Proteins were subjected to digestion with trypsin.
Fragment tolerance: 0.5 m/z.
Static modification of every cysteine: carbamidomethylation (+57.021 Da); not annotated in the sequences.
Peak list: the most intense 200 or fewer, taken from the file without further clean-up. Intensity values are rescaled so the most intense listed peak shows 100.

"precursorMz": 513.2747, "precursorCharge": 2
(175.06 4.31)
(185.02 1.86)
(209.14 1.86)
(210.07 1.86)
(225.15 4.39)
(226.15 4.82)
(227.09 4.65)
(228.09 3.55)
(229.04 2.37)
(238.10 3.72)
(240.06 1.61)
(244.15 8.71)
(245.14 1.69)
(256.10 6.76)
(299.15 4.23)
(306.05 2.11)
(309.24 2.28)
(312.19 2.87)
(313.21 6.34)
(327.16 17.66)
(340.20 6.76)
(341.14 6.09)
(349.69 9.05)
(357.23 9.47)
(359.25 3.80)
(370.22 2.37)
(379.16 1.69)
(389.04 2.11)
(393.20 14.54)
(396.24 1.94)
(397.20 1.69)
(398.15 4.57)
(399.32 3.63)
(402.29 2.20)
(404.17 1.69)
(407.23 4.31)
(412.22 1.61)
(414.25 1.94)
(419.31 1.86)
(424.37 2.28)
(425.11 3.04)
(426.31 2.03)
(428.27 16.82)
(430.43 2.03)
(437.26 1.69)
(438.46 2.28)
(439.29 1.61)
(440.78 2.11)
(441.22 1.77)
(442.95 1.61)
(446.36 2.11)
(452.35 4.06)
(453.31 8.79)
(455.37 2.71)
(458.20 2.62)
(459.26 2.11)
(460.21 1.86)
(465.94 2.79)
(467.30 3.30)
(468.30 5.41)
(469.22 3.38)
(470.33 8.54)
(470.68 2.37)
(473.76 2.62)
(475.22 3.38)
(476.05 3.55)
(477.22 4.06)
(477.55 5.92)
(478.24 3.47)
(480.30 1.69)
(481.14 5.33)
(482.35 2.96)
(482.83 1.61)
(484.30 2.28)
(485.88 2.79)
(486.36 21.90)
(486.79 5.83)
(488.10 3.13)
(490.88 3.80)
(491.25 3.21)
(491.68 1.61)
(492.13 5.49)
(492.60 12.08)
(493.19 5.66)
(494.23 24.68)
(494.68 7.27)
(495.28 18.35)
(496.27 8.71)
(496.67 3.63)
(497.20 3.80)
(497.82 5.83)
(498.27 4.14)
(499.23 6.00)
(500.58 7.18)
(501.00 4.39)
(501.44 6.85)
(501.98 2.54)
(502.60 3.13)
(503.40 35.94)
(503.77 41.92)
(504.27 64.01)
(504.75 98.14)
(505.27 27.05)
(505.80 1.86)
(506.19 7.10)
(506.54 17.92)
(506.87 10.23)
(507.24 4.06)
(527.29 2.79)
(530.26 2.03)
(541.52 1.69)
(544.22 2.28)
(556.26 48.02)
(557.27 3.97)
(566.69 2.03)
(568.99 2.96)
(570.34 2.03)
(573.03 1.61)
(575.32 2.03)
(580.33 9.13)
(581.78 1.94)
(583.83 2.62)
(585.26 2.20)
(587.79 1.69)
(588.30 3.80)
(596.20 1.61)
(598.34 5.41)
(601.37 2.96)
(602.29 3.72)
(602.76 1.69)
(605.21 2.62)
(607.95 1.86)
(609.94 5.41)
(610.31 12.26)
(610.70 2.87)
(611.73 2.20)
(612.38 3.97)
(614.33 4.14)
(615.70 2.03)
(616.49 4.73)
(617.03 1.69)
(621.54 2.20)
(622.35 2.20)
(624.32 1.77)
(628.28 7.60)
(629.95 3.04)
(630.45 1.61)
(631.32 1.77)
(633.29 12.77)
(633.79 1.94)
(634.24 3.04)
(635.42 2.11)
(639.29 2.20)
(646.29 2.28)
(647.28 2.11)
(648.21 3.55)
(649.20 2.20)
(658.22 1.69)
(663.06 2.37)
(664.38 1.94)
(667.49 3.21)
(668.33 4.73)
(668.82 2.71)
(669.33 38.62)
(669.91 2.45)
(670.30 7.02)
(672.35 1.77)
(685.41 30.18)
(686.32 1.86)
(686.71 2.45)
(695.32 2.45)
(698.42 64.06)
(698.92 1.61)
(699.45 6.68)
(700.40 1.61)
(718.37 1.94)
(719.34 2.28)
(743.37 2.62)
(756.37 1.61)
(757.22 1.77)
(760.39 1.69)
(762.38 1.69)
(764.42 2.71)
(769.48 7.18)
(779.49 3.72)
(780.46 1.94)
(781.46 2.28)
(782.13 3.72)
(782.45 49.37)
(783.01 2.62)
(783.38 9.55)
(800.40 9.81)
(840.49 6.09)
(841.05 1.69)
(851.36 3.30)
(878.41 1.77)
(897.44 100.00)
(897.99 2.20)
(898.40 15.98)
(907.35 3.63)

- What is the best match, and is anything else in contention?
  1. KDLLYSMR, 99%

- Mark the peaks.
  y7 897.44 | precursor-H2O++ 504.75 | y6 782.45 | y4 556.26 | y5 669.33 | y3 393.20 | b5 633.29 | b3 357.23 | b4-NH3 453.31 | b2 244.15 | b4 470.33 | b3-NH3 340.20 | b2-H2O 226.15 | y1 175.06 | y4 isotope 557.27 | y6-H2O 764.42

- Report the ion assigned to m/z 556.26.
  The m/z 556.26 peak is y4, meaning the last 4 residues (YSMR), charge 1+.

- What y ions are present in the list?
  y1, y3, y4, y5, y6 and y7.